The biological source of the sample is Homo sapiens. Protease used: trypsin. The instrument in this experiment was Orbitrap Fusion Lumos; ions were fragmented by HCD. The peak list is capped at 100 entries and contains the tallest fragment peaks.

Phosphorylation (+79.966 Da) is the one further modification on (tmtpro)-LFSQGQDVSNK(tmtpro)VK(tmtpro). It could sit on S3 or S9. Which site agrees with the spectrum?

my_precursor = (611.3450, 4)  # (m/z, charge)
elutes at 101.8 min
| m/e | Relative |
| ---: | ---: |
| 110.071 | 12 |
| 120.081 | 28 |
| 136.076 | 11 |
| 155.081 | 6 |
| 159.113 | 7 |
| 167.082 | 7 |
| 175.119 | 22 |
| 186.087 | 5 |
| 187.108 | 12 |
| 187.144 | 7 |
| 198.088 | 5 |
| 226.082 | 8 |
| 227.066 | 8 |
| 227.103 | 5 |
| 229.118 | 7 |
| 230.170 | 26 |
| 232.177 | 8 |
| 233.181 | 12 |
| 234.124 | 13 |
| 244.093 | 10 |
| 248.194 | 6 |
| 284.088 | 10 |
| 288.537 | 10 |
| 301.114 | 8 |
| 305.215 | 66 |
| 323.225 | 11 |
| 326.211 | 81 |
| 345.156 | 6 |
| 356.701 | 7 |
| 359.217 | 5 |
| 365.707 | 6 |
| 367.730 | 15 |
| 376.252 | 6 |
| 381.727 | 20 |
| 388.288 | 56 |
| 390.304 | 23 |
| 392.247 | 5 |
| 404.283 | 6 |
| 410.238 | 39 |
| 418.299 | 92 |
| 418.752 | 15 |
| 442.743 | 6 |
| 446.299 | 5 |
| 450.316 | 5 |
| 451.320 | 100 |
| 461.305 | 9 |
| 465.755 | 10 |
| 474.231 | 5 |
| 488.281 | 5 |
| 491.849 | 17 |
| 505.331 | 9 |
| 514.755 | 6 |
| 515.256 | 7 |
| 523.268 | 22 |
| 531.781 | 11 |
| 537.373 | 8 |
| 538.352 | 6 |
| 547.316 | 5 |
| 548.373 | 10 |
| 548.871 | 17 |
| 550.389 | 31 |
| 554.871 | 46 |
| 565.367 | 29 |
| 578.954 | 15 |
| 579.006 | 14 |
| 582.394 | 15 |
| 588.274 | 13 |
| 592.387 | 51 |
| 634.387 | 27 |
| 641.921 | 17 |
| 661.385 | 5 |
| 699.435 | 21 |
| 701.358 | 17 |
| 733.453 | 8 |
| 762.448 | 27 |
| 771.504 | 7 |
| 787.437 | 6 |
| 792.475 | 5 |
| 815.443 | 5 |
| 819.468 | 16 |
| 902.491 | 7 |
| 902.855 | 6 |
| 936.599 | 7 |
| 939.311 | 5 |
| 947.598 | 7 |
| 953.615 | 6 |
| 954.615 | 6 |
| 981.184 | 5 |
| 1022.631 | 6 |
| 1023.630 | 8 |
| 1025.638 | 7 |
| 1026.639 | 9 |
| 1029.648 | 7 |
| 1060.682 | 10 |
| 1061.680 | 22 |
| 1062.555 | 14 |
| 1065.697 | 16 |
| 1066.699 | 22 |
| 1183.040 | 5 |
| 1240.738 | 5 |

The site is S3, and the peptide is written (tmtpro)-LFS(ph)QGQDVSNK(tmtpro)VK(tmtpro). When tested against y5++ at 592.387, y6++ at 641.921 and y7++ at 699.435, the placement at S3 holds and the placement at S9 does not.

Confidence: 99%
Explained peaks:
120.081	imm(F)
301.114	int. GQD
305.215	intact tag
390.304	a1+
418.299	b1+
451.320	y1+
491.849	y3++
537.373	a2+
548.871	y4++
550.389	y2+
565.367	b2+
592.387	y5++
634.387	b3-H3PO4+
641.921	y6++
699.435	y7++
733.453	int. VSNK(tmtpro)
762.448	b4-H3PO4+
819.468	b5-H3PO4+
1062.555	b7-H3PO4+